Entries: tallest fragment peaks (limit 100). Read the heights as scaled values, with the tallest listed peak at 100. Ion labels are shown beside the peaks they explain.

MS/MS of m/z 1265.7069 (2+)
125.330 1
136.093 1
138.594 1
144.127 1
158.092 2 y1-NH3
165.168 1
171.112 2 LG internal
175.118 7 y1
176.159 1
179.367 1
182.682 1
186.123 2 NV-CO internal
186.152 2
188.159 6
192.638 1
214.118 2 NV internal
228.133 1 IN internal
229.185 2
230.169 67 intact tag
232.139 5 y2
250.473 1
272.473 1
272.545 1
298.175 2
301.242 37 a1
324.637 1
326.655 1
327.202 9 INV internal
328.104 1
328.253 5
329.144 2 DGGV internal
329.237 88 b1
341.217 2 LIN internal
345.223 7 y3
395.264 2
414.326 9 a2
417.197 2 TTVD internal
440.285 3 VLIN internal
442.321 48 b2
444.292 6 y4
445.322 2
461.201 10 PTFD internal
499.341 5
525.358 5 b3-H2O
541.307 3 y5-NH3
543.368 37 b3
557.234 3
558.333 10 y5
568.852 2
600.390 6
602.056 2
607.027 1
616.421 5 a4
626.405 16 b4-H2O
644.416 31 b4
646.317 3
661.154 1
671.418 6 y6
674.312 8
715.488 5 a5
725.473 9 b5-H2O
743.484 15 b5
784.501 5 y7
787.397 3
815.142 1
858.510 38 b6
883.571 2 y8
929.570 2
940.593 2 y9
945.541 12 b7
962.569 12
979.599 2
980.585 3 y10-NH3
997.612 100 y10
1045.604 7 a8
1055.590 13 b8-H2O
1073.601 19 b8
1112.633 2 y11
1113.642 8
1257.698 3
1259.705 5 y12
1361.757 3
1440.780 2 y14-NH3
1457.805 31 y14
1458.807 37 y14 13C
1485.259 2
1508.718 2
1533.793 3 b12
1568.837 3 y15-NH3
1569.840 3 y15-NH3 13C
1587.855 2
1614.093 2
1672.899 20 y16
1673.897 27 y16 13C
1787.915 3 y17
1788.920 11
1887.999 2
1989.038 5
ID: (+229.16)-VITTVDSQPTFDGGVLINVLGR (99%)
Modified residues: a TMT 6/10/11-plex tag on the N-terminus | Molecular formula: C110[13C]4H189N28[15N]O35 | Monoisotopic mass: 2529.4005 Da | Explained intensity: 86% | Backbone bonds with an ion: 20 of 21 | Species: Drosophila melanogaster | Precursor neutral mass: 2529.399 Da | Order not shown by the fragments: P9-T10

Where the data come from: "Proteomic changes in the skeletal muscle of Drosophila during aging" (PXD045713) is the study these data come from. The sample under study is from Drosophila melanogaster. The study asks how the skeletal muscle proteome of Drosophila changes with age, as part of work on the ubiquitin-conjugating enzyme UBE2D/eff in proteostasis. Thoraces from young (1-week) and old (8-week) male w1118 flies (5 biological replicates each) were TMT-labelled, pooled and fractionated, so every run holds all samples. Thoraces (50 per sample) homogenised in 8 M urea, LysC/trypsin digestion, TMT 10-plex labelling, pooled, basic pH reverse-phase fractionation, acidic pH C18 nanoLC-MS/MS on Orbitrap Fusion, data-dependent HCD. Conditions of this sample: run type: fraction series; strain: w1118; material: thorax (skeletal muscle), male; mixed conditions: age 1 week and 8 weeks; fraction: 3. Proteins were digested with trypsin. Precursors were fragmented using HCD; instrument: Orbitrap Fusion.